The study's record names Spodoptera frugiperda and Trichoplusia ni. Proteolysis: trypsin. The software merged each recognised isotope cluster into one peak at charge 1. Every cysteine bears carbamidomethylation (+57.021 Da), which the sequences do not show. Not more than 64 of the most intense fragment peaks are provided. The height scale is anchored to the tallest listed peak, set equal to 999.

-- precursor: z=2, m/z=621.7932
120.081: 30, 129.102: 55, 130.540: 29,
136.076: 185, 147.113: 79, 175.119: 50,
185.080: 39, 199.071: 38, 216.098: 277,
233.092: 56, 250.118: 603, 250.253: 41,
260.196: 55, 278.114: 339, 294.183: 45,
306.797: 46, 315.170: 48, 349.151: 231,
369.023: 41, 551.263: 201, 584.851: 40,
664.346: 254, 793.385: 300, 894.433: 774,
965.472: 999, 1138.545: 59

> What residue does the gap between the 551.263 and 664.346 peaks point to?
Subtraction gives 113.083, which matches the residue mass of leucine or isoleucine (L/I) (113.084).

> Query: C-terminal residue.
Arginine, written R.

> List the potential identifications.
NYATEISASMR, probability 99%

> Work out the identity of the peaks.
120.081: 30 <?>, 129.102: 55 <?>, 130.540: 29 <?>,
136.076: 185 <imm(Y)>, 147.113: 79 <?>, 175.119: 50 <y1>,
185.080: 39 <?>, 199.071: 38 <?>, 216.098: 277 <?>,
233.092: 56 <?>, 250.118: 603 <a2>, 250.253: 41 <?>,
260.196: 55 <?>, 278.114: 339 <b2>, 294.183: 45 <?>,
306.797: 46 <?>, 315.170: 48 <?>, 349.151: 231 <b3>,
369.023: 41 <?>, 551.263: 201 <y5>, 584.851: 40 <?>,
664.346: 254 <y6>, 793.385: 300 <y7>, 894.433: 774 <y8>,
965.472: 999 <y9>, 1138.545: 59 <?>